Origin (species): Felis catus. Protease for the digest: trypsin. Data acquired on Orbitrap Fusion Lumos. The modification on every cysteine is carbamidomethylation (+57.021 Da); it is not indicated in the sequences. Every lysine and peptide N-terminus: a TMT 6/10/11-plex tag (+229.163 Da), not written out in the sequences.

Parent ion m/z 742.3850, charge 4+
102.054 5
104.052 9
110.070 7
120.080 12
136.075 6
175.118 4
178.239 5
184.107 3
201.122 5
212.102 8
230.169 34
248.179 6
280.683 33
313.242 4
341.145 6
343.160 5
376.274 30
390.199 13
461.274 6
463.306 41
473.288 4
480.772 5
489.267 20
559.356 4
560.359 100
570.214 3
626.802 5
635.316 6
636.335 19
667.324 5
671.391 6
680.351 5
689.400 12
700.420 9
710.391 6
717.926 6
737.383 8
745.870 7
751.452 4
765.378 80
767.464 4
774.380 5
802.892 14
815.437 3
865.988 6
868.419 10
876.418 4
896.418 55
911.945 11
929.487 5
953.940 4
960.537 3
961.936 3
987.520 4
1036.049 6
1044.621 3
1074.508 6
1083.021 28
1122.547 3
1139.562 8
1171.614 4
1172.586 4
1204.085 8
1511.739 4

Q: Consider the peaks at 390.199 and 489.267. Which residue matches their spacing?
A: The interval measures 99.068 and matches valine (V), residue mass 99.068.

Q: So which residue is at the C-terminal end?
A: Lysine [K].

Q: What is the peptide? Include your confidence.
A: CVFEMPNENDKLNDLEPSK (confidence 0.99)

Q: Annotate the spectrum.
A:
102.05,immonium E
104.05,immonium M
120.08,immonium F
184.11,internal PN-CO
212.10,internal PN
230.17,cleaved tag
280.68,y3^2+
341.15,internal PNE
343.16,internal LND
376.27,y1
390.20,b1
461.27,a2
463.31,y2
473.29,internal DK
489.27,b2
560.36,y3
570.21,internal PNEND
636.34,b3
671.39,y4-H2O
689.40,y4
700.42,internal NDKL
737.38,a4
751.45,y9^2+
765.38,b4
865.99,y11^2+
868.42,a5
896.42,b5
911.95,b11^2+
987.52,y13^2+
1036.05,y14^2+
1074.51,b14-NH3^2+
1083.02,b14^2+
1139.56,b15^2+
1204.09,b16^2+

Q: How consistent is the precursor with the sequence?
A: From the calculated m/z, 742.3856, an error of -0.8 ppm follows.

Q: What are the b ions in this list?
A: b1, b2, b3, b4, b5, b11, b14, b15 and b16.